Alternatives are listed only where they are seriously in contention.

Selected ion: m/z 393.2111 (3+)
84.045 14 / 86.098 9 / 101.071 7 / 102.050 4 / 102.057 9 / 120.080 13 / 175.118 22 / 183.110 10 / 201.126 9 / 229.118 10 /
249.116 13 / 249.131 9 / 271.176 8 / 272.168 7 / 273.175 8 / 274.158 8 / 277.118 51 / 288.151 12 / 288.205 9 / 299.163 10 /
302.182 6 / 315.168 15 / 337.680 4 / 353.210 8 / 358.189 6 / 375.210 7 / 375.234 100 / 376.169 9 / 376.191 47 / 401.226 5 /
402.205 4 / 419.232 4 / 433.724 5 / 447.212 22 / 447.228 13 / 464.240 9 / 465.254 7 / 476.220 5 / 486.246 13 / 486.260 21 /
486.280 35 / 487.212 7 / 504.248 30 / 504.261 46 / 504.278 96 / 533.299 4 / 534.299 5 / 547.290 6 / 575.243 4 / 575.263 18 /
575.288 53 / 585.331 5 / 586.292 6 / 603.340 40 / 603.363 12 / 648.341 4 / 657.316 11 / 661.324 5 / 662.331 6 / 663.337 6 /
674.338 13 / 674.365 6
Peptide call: FEVAQVESLR (99%)
Modifications: none; Matched intensity: 58%; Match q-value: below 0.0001; Measured neutral mass: 1176.611 Da; Order not fixed by the main ion series: F1-E2
What each peak is:
mz,ion
84.045,imm. E-H2O
86.098,imm. L/I
101.071,imm. Q
120.080,imm. F
175.118,y1
201.126,int. SL
229.118,int. EV
271.176,y2-NH3
277.118,b2
288.205,y2
302.182,y5++
375.234,y3
376.191,b3
419.232,a4
447.228,b4
486.260,y4-H2O
504.278,y4
547.290,a5
575.288,b5
585.331,y5-H2O
603.340,y5
657.316,b6-NH3
674.338,b6

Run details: Organism of origin: Homo sapiens. Sample conditions: material: induced pluripotent stem cells; strain: 32R1-P32. Proteolysis: trypsin. MS used: TripleTOF 5600.